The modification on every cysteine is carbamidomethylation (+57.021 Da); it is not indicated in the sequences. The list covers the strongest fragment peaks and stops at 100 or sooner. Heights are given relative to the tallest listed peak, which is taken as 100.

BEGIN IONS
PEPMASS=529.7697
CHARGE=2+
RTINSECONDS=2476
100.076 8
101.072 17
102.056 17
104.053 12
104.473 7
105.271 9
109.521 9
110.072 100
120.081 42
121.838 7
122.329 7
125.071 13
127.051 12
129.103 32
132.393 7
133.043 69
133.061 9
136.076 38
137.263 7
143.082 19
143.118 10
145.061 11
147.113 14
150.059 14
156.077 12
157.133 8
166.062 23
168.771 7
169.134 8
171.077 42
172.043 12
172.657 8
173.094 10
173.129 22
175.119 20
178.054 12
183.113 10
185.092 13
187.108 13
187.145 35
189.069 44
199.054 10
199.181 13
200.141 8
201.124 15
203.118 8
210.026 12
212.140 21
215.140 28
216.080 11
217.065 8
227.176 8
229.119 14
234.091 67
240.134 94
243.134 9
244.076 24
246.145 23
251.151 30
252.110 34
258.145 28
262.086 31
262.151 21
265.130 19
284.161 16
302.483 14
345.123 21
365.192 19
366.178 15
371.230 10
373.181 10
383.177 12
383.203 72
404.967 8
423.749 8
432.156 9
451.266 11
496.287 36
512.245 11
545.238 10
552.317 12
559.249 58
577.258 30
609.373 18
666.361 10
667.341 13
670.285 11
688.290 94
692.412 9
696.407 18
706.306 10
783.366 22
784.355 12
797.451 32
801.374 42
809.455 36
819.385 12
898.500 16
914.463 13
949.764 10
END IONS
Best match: CTTSILHNL (very strong)
Modified residues: only the fixed ones
Chemical formula: C44H75N13O15S
Calculated mass: 1057.5226 Da
Mass error: +2.1 ppm
Matched intensity: 34%
Backbone bonds with an ion: 7 of 8
Termini: one end was not made by the enzyme
Residues whose order the peaks leave open: N8-L9
Ion assignments: 110.072 -> immonium H, 133.043 -> a1, 229.119 -> y2-NH3, 234.091 -> a2, 240.134 -> y4-NH3^2+, 244.076 -> b2-H2O, 246.145 -> y2, 262.086 -> b2, 345.123 -> b3-H2O, 365.192 -> y3-H2O, 366.178 -> y3-NH3, 383.203 -> y3, 432.156 -> b4-H2O, 451.266 -> SILH internal, 496.287 -> y4, 545.238 -> b5-H2O, 609.373 -> y5, 696.407 -> y6, 797.451 -> y7, 898.500 -> y8

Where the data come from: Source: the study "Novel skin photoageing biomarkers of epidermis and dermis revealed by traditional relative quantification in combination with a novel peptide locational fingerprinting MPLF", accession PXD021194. Species of origin: Homo sapiens. Recorded for this sample: material: skin epidermis. Proteins were digested with trypsin. MS instrument: Q Exactive | fragmentation: HCD.